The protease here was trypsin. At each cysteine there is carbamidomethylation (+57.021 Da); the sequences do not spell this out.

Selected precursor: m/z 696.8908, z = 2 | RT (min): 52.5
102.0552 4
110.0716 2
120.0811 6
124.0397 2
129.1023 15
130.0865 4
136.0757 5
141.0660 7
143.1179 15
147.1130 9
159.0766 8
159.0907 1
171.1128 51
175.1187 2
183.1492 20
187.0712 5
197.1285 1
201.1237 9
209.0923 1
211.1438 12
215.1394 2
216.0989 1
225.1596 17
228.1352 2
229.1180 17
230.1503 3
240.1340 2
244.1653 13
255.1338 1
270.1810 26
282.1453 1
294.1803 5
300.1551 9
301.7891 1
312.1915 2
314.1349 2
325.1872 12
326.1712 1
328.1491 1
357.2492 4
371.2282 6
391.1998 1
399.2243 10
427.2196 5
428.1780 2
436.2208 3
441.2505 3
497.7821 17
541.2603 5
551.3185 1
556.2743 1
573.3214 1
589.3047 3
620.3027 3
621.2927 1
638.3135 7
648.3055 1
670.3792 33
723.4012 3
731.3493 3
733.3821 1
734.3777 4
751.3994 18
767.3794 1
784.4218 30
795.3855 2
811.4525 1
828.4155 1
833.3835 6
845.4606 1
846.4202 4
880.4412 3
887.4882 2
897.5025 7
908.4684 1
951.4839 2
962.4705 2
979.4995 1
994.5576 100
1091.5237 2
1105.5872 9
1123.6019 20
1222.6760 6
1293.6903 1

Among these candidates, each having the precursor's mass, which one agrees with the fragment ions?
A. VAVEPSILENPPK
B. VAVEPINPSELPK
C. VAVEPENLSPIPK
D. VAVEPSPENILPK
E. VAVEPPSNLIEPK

Select B (VAVEPINPSELPK).

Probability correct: 99%
Peak labels: 102.0552 -> immonium E; 129.1023 -> y1-H2O+; 130.0865 -> y1-NH3+; 143.1179 -> a2+; 147.1130 -> y1+; 171.1128 -> b2+; 183.1492 -> int(PI-CO); 201.1237 -> int(VE-CO); 211.1438 -> int(PI); 228.1352 -> int(IN); 229.1180 -> int(VE); 244.1653 -> y2+; 270.1810 -> b3+; 282.1453 -> int(AVE-H2O); 300.1551 -> int(AVE); 314.1349 -> int(PSE); 325.1872 -> int(PIN); 326.1712 -> int(VEP); 357.2492 -> y3+; 371.2282 -> a4+; 399.2243 -> b4+; 427.2196 -> int(PSEL); 428.1780 -> int(NPSE); 497.7821 -> y9++; 573.3214 -> y5+; 638.3135 -> int(PINPSE); 670.3792 -> y6+; 723.4012 -> b7+; 784.4218 -> y7+; 897.5025 -> y8+; 994.5576 -> y9+; 1105.5872 -> y10-H2O+; 1123.6019 -> y10+; 1222.6760 -> y11+